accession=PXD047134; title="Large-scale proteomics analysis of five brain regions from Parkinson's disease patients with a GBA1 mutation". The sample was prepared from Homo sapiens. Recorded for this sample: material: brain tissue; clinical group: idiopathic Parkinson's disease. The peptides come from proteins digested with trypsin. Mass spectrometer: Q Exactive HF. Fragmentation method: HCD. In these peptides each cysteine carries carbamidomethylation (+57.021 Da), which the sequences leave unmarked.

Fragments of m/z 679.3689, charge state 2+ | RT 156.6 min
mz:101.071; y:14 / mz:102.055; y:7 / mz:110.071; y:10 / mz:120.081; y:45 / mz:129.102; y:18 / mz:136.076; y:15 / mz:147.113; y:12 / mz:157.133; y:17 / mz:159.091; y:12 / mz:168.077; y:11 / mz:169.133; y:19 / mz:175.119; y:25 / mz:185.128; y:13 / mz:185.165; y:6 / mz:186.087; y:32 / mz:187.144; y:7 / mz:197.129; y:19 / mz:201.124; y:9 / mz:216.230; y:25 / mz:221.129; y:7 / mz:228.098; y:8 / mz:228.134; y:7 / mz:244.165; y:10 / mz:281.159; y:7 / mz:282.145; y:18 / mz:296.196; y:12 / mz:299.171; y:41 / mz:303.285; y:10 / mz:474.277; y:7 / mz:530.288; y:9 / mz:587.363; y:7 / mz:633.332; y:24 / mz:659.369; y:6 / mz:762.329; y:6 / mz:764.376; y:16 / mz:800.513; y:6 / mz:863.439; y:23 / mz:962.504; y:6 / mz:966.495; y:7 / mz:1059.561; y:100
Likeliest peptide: QGLPVVMPVFDR
P(correct): 0.99
Calculated monoisotopic mass: 1356.7224 Da
Backbone bonds with an ion: 7 of 11
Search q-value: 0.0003
Stretches of unproven order: Q1-G2, P8-D11
Labelled peaks:
| m/z | ion |
|---|---|
| 101.07 | a1 |
| 120.08 | imm F |
| 168.08 | b2-H2O |
| 169.13 | int(PV-CO) |
| 175.12 | y1 |
| 186.09 | b2 |
| 197.13 | int(PV) |
| 281.16 | b3-H2O |
| 282.15 | b3-NH3 |
| 296.20 | int(PVV) |
| 299.17 | b3 |
| 530.29 | y9++ |
| 633.33 | y5 |
| 764.38 | y6 |
| 863.44 | y7 |
| 962.50 | y8 |
| 1059.56 | y9 |